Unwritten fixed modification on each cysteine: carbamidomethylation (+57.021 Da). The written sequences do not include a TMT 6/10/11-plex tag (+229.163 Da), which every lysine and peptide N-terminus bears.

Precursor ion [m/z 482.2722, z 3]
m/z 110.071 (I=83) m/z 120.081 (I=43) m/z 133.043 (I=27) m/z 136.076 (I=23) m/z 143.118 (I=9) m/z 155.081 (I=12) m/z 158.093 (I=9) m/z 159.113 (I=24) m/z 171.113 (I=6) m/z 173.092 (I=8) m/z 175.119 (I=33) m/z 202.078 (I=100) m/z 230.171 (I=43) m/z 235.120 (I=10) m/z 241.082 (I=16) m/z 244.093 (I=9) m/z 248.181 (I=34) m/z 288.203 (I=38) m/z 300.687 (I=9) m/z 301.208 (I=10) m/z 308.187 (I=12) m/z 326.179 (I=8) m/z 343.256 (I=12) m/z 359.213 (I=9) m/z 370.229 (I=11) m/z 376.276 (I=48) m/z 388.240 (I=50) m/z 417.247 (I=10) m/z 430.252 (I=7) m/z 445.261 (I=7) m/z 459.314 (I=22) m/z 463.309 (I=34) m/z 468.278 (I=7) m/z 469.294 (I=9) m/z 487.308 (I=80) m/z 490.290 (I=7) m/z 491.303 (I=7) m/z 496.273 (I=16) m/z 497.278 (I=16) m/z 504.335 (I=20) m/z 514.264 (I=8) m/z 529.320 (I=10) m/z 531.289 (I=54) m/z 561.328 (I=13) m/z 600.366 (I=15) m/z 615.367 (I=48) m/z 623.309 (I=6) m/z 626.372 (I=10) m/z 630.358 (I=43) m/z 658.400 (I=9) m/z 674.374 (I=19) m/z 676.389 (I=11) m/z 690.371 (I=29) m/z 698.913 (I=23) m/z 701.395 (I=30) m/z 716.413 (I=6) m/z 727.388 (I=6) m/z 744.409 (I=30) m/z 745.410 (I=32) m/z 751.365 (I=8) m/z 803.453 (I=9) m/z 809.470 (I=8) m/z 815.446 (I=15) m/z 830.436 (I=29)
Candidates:
- ASVQEAVNEIR (confidence 99%)
Calculated monoisotopic mass: 1443.7884 Da
Error: +4.4 ppm
Intensity explained: 41%
Source protein: AI-2E family transporter (EU348_13345, A0A411DP33)
Position in protein: 187-197
Precursor neutral mass: 1443.795 Da
Assignments:
y1-NH3 158.093
y1 175.119
intact tag 230.171
y2 288.203
b1 301.208
b2-H2O 370.229
b2 388.240
y3 417.247
a3 459.314
b3-H2O 469.294
b3 487.308
y4-NH3 514.264
y4 531.289
b4 615.367
y5 630.358
y6 701.395
a5 716.413
b5-NH3 727.388
b5 744.409
b6 815.446
y7 830.436

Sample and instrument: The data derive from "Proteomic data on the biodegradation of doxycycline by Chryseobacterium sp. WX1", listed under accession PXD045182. Organism(s): Chryseobacterium sp. P567. Experimental condition: strain: WX1; material: cells; time: 24 h; medium: doxycycline degradation medium. Digested with trypsin. The fragmentation method was HCD, and the measurements were made on Orbitrap Exploris 480.